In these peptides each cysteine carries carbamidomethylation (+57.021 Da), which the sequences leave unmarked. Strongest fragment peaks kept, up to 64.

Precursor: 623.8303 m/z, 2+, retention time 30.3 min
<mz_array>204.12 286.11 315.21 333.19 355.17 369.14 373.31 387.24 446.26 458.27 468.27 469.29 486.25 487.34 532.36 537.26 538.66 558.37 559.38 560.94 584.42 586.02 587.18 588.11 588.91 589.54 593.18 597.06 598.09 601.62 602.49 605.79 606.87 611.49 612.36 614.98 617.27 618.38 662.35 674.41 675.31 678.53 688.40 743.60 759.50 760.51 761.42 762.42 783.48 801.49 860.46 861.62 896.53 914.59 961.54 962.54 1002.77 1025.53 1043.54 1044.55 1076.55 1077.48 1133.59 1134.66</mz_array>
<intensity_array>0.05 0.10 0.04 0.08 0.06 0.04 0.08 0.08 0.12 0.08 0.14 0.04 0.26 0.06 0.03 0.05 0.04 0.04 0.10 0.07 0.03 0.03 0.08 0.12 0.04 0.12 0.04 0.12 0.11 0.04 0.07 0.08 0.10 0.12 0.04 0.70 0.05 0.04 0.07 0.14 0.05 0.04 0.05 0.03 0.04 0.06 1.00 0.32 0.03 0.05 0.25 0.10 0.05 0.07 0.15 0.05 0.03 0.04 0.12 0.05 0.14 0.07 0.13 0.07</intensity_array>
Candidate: IGDTVSDILEGK
Match probability: 0.99
Modified residues: none
Elemental formula: C53H91N13O21
Theoretical neutral mass: 1245.6452 Da
Explained intensity: 71%
Backbone bonds with an ion: 10 of 11
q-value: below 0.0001
Taxon: Eubacterium limosum
Precursor neutral mass: 1245.646 Da
Peak labels: 761.42 -> y7; 614.98 -> p-H2O++; 762.42 -> y7 13C; 486.25 -> b5; 860.46 -> y8; 961.54 -> y9; 674.41 -> y6; 1076.55 -> y10; 468.27 -> b5-H2O; 1133.59 -> y11; 1043.54 -> b10; 446.26 -> y4; 286.11 -> b3; 559.38 -> y5; 861.62 -> y8 13C; 333.19 -> y3; 387.24 -> b4; 458.27 -> a5; 1134.66 -> y11 13C; 914.59 -> b9; 1077.48 -> y10 13C; 487.34 -> b5 13C; 801.49 -> b8; 962.54 -> y9 13C; 675.31 -> y6 13C; 896.53 -> b9-H2O; 1044.55 -> b10 13C; 204.12 -> y2; 688.40 -> b7; 369.14 -> b4-H2O; 315.21 -> y3-H2O; 1025.53 -> b10-H2O; 783.48 -> b8-H2O

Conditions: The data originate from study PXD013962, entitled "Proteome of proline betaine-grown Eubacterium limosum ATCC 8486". Species: Eubacterium limosum. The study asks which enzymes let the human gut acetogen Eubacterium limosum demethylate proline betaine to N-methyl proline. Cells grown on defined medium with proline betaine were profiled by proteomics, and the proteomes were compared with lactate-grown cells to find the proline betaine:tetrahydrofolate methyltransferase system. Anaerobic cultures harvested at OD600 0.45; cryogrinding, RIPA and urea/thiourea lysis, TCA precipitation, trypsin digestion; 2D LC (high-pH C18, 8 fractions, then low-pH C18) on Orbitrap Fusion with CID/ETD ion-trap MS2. Sample details: strain: ATCC 8486; material: cells; medium: defined medium with 50 mM proline betaine; treatment: growth substrate proline betaine. The sample was digested using trypsin. The data come from Orbitrap Fusion. Fragments were measured at unit resolution, so match them within 0.5 m/z.